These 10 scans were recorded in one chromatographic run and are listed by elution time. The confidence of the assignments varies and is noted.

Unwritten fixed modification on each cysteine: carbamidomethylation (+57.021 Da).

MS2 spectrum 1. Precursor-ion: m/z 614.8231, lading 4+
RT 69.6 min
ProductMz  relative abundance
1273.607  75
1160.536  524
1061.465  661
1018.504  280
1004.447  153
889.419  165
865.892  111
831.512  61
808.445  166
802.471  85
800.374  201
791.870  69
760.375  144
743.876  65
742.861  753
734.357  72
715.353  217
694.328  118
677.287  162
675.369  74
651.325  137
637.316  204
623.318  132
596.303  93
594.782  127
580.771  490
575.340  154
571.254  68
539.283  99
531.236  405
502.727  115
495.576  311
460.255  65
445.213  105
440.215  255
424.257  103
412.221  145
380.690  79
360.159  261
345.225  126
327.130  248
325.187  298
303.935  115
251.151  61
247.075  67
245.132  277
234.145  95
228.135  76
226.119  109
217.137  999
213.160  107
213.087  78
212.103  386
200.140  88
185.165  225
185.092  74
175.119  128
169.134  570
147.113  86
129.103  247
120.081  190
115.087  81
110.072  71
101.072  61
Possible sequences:
1. LHLHGYSHQDLQPQNILIDSK, probability 0.90
Fragment assignments:
* 147.113 = y1
* 234.145 = y2
* 575.340 = y5
* 802.471 = y7
* 251.151 = b2
* 594.782 = b10²⁺
* 651.325 = b11²⁺
* 715.353 = b12²⁺
* 129.103 = y1-H2O
* 101.072 = immonium Q
* 110.072 = immonium H

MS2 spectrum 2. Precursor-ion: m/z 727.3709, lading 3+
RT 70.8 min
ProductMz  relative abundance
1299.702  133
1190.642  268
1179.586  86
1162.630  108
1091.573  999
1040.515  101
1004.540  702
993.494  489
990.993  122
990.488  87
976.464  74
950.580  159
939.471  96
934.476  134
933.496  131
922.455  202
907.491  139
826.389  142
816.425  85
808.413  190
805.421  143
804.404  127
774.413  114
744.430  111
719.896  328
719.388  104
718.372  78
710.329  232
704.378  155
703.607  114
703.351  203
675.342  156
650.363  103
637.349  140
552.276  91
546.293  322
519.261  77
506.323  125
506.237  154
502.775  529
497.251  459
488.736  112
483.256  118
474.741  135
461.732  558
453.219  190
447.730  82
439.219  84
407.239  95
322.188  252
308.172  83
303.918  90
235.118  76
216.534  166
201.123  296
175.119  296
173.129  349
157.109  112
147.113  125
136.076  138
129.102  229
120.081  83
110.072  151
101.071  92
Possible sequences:
1. TVLTGTKDTVCAGATGAINMAK, probability 0.90
Fragment assignments:
* 147.113 = y1
* 704.378 = y7
* 805.421 = y8
* 933.496 = y10
* 804.404 = y16²⁺
* 990.488 = y20²⁺
* 201.123 = b2
* 129.102 = y1-H2O
* 173.129 = a2
* 990.993 = y20²⁺ 13C

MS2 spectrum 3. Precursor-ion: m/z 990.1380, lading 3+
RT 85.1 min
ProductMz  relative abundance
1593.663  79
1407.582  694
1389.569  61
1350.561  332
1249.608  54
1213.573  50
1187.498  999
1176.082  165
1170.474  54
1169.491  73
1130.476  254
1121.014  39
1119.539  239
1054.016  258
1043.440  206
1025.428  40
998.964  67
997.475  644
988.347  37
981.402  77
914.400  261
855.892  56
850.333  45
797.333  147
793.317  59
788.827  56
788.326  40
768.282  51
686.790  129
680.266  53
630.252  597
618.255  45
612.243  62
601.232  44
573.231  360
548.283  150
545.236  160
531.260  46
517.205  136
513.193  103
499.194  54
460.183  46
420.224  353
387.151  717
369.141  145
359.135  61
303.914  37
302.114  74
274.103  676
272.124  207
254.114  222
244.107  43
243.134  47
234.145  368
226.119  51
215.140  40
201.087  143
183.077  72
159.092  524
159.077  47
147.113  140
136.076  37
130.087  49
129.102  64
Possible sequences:
1. LENNM(ox)LMLPSVRPEDAGTYVCTATNR, probability 0.90
Fragment assignments:
* 1213.573 = y11
* 855.892 = y15²⁺
* 997.475 = y18²⁺
* 1054.016 = y19²⁺
* 1119.539 = y20²⁺
* 1176.082 = y21²⁺
* 1249.608 = y22²⁺
* 243.134 = b2
* 618.255 = b5
* 601.232 = b5-NH3
* 215.140 = a2
* 136.076 = immonium Y

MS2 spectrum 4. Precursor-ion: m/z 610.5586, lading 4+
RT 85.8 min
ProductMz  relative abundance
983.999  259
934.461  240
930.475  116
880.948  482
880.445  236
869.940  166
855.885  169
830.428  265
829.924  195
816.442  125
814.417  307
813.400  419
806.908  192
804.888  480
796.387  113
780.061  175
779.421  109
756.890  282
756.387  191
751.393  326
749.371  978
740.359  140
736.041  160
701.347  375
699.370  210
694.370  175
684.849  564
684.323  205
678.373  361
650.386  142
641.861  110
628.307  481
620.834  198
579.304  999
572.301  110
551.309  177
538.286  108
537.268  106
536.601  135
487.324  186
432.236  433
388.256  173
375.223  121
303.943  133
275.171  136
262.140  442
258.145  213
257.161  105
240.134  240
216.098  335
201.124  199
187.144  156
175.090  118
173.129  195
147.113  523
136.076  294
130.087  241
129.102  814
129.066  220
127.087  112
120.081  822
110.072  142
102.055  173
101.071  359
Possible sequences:
1. TNEKVELQELNDRFANYIDK, probability 0.99
Fragment assignments:
* 147.113 = y1
* 262.140 = y2
* 375.223 = y3
* 538.286 = y4
* 628.307 = y10²⁺
* 684.849 = y11²⁺
* 749.371 = y12²⁺
* 813.400 = y13²⁺
* 869.940 = y14²⁺
* 934.461 = y15²⁺
* 983.999 = y16²⁺
* 780.061 = y19³⁺
* 216.098 = b2
* 572.301 = b5
* 701.347 = b6
* 129.102 = y1-H2O
* 130.087 = y1-NH3
* 740.359 = y12-H2O²⁺
* 804.888 = y13-NH3²⁺
* 684.323 = b6-NH3
* 240.134 = int(EK-H2O)
* 258.145 = int(EK)
* 101.071 = immonium Q
* 102.055 = immonium E
* 120.081 = immonium F
* 136.076 = immonium Y
Likely co-fragmented peptide: RGFAFVTFDDHDSVDKIVIQK/4 at m/z 610.07, with y2 275.171, y3 388.256, b4 432.236, y4 487.324, b5 579.304, b6 678.373, b7 779.421

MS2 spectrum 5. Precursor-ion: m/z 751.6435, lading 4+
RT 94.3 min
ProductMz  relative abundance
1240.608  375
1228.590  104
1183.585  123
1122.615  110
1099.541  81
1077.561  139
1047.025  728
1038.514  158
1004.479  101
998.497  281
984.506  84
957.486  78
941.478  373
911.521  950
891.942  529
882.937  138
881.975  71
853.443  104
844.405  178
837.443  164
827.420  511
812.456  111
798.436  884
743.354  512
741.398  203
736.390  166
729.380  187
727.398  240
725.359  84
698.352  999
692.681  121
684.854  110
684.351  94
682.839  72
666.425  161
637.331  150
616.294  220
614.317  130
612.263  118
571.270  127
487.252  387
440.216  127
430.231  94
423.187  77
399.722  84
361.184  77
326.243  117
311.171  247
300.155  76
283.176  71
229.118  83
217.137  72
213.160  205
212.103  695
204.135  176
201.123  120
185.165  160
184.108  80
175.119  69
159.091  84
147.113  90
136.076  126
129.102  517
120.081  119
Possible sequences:
1. VKGDVDLALPNVEGDLKGPEIDIEGPEGK, probability 0.99
Fragment assignments:
* 147.113 = y1
* 204.135 = y2
* 430.231 = y4
* 487.252 = y5
* 616.294 = y6
* 729.380 = y7
* 844.405 = y8
* 957.486 = y9
* 1183.585 = y11
* 1240.608 = y12
* 684.854 = y13²⁺
* 741.398 = y14²⁺
* 827.420 = y16²⁺
* 891.942 = y17²⁺
* 941.478 = y18²⁺
* 998.497 = y19²⁺
* 1047.025 = y20²⁺
* 698.352 = y20³⁺
* 614.317 = b6
* 727.398 = b7
* 798.436 = b8
* 399.722 = b8²⁺
* 911.521 = b9
* 1122.615 = b11
* 129.102 = y1-H2O
* 882.937 = y17-H2O²⁺
* 1038.514 = y20-NH3²⁺
* 184.108 = int(PN-CO)
* 201.123 = int(DL-CO)
* 212.103 = int(PN)
* 229.118 = int(DL)
* 283.176 = int(KGP)
* 300.155 = int(DLA)
* 311.171 = int(PNV)
* 440.216 = int(PNVE)
* 612.263 = int(PNVEGD)
Likely co-fragmented peptide: QFEDFTVYLGER/2 at m/z 752.36, with y1 175.119, y3 361.184, y5 637.331, y7 837.443, y9 1099.541, y10 1228.590

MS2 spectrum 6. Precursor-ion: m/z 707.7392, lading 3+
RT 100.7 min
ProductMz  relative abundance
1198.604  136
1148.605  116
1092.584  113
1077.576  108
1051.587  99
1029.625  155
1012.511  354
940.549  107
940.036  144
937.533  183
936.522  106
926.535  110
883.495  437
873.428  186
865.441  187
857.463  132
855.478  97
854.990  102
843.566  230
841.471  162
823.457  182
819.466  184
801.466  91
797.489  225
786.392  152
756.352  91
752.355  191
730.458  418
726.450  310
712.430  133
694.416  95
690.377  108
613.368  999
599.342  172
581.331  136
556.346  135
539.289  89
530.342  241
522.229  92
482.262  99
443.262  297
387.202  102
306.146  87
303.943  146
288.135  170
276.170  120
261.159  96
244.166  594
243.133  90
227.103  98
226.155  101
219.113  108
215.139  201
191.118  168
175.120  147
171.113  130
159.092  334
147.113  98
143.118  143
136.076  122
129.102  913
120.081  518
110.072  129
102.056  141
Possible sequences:
1. FKIFNTNNLWISLGAVKR, probability 0.90
Fragment assignments:
* 175.120 = y1
* 530.342 = y5
* 730.458 = y7
* 1029.625 = y9
* 276.170 = b2
* 1092.584 = b9
* 120.081 = immonium F
* 159.092 = immonium W
Likely co-fragmented peptide: EIKEVIELPVKHPELFEALGIAQPK/4 at m/z 707.66, with y1 147.113, b2 243.133, y2 244.166, y4 443.262, y5 556.346, b5 599.342, y6 613.368, b6 712.430, y7 726.450, y8 797.489, b7 841.471, y9 926.535

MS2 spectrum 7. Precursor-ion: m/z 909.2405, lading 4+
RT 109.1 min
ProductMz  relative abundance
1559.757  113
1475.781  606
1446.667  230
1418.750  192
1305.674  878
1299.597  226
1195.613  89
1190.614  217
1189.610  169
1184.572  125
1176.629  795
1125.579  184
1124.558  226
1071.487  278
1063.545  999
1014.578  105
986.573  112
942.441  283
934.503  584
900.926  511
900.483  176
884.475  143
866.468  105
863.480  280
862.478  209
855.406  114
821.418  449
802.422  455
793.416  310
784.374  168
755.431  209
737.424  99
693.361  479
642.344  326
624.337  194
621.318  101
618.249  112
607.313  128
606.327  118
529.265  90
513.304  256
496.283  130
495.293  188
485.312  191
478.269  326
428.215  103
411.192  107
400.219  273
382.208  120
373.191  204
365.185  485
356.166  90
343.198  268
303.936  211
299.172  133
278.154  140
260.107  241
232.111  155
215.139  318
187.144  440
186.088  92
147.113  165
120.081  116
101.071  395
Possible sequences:
1. KSQFRLPFKPTTPVIMVGPGTGVAPFMGFIQER, probability 0.60
2. something unlisted, probability 0.40
Fragment assignments:
* 1124.558 = y9
* 1195.613 = y10
* 1014.578 = b18²⁺
* 986.573 = b8-H2O
* 101.071 = immonium Q
* 120.081 = immonium F
Likely co-fragmented peptide: TLQGLEIELQSQLSMK/2 at m/z 909.49, with y1 147.113, b2 215.139, y2 278.154, b3 343.198, y3 365.185, b4 400.219, y4 478.269, b5 513.304, y5 606.327, b6 642.344, y6 693.361, b7 755.431, y7 821.418, b8 884.475, y8 934.503, y9 1063.545, y10 1176.629, y11 1305.674, y12 1418.750, y13 1475.781

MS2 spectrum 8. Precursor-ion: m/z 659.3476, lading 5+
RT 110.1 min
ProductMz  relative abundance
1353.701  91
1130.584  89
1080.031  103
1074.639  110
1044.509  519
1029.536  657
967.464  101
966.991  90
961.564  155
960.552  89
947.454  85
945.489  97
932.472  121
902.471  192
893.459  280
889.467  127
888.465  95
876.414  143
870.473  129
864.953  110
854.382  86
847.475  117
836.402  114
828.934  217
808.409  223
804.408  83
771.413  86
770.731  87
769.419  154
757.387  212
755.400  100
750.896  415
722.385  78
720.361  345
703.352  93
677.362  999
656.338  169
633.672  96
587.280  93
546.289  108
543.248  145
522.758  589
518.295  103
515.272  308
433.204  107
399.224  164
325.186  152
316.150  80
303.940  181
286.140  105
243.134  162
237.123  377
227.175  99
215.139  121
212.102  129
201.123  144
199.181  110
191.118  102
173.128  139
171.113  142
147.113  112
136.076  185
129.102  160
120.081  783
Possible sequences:
1. TYGFHFTIPALVVEKDAVFIPAGWDNEKK, probability 0.90
Fragment assignments:
* 147.113 = y1
* 518.295 = y4
* 876.414 = y7
* 947.454 = y8
* 1044.509 = y9
* 522.758 = y9²⁺
* 854.382 = b7
* 967.464 = b8
* 945.489 = b17²⁺
* 129.102 = y1-H2O
* 237.123 = a2
* 286.140 = int(DAV)
* 433.204 = int(DAVF)
* 120.081 = immonium F
* 136.076 = immonium Y

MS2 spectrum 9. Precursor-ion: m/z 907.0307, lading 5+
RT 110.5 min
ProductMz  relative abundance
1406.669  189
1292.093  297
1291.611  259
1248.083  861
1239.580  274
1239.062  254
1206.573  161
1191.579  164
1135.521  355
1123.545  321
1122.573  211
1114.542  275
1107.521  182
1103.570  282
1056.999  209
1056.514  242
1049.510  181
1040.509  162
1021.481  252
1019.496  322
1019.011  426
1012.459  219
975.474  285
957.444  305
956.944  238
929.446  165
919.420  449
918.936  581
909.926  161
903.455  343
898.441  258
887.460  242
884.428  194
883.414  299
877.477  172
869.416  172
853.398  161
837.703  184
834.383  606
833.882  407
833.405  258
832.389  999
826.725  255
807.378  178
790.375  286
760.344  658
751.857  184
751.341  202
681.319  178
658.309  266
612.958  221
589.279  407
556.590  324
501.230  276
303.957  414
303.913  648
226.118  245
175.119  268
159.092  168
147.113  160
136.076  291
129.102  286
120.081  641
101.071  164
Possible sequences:
1. RSSDCMKDDPITLFVALSPQGTAQGELFLDDGHTFNYQTR, probability 0.90
Fragment assignments:
* 175.119 = y1
* 929.446 = y7
* 807.378 = y13²⁺
* 956.944 = y16²⁺
* 1135.521 = y20²⁺
* 1248.083 = y22²⁺
* 832.389 = y22³⁺
* 1291.611 = y23²⁺
* 760.344 = b13²⁺
* 833.882 = b14²⁺
* 883.414 = b15²⁺
* 589.279 = b15³⁺
* 918.936 = b16²⁺
* 612.958 = b16³⁺
* 975.474 = b17²⁺
* 919.420 = y15-H2O²⁺
* 1012.459 = y17-NH3²⁺
* 1239.580 = y22-NH3²⁺
* 751.341 = b13-H2O²⁺
* 909.926 = b16-H2O²⁺
* 226.118 = int(PQ)
* 101.071 = immonium Q
* 120.081 = immonium F
* 136.076 = immonium Y
* 834.383 = b14²⁺ 13C
* 957.444 = y16²⁺ 13C

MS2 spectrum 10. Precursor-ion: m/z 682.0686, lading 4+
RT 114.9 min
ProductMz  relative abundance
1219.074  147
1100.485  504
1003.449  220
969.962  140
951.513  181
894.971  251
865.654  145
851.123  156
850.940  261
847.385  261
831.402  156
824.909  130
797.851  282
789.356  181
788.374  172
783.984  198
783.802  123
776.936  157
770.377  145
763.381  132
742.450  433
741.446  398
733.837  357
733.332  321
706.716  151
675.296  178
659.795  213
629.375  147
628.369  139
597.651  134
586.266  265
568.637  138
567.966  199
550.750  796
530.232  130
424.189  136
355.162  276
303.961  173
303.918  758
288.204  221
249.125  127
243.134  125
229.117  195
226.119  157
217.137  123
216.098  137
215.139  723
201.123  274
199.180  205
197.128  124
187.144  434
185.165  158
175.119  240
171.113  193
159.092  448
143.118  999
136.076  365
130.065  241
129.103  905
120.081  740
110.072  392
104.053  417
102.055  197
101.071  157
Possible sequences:
1. VSDTGSAGLMLVEFFAPWCGHCKR, probability 0.90
Fragment assignments:
* 175.119 = y1
* 1003.449 = y7
* 1100.485 = y8
* 550.750 = y8²⁺
* 586.266 = y9²⁺
* 659.795 = y10²⁺
* 733.332 = y11²⁺
* 797.851 = y12²⁺
* 847.385 = y13²⁺
* 675.296 = b8
* 788.374 = b9
* 789.356 = y12-NH3²⁺
* 770.377 = b9-H2O
* 216.098 = int(GSA)
* 424.189 = int(EFF)
* 102.055 = immonium E
* 104.053 = immonium M
* 110.072 = immonium H
* 120.081 = immonium F
* 159.092 = immonium W
* 733.837 = y11²⁺ 13C

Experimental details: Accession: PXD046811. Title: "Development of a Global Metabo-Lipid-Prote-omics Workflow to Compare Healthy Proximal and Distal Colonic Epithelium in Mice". Taxonomy: Mus musculus. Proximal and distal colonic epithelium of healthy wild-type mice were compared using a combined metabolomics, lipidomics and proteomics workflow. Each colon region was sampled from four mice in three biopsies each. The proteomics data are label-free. Sample details: genotype: wild type; health: healthy. The proteins had been digested by trypsin. Which instrument and fragmentation? Q Exactive HF-X and HCD.